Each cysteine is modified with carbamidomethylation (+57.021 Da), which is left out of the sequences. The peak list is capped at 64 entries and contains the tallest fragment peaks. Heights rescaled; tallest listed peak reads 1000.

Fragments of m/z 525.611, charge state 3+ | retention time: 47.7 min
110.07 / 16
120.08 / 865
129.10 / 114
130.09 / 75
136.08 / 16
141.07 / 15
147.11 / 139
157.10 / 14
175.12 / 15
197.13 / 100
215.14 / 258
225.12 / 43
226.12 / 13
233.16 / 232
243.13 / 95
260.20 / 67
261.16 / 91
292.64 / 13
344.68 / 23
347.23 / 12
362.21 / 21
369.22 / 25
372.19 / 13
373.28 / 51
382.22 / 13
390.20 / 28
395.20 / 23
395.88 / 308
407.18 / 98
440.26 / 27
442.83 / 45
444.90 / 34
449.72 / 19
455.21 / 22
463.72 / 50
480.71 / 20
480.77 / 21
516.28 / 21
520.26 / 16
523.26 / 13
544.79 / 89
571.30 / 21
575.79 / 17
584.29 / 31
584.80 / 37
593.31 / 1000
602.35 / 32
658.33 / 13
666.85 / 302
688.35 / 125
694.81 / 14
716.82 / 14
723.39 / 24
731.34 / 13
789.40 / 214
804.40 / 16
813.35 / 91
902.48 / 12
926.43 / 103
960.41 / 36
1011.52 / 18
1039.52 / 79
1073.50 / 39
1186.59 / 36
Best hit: ELFPQRSDNDLLK
Estimated confidence: near certain, 99%
Theoretical neutral mass: 1573.8100 Da
Intensity explained: 72%
Cleavages seen: 8 of 12
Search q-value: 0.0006
Protein's organism: Homo sapiens
Observed mass: 1573.811 Da
Order not shown by the fragments: Q5-D8, N9-D10
Labelled peaks:
m/z 147.11: y1
m/z 260.20: y2
m/z 373.28: y3
m/z 602.35: y5
m/z 544.79: y9++
m/z 593.31: y10++
m/z 395.88: y10+++
m/z 666.85: y11++
m/z 444.90: y11+++
m/z 723.39: y12++
m/z 243.13: b2
m/z 390.20: b3
m/z 129.10: y1-H2O
m/z 130.09: y1-NH3
m/z 584.80: y10-NH3++
m/z 658.33: y11-NH3++
m/z 225.12: b2-H2O
m/z 372.19: b3-H2O
m/z 215.14: a2
m/z 362.21: a3
m/z 226.12: internal PQ
m/z 233.16: internal LF-CO
m/z 261.16: internal LF
m/z 382.22: internal PQR
m/z 120.08: F immonium

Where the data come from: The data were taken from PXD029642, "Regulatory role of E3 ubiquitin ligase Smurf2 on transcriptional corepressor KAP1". Derived from Homo sapiens. Recorded for this sample: strain: HEK293T; material: cells; genotype: FLAG-KAP1 overexpression. The enzyme used for digestion was trypsin. Note that the data were acquired on Q Exactive with HCD fragmentation.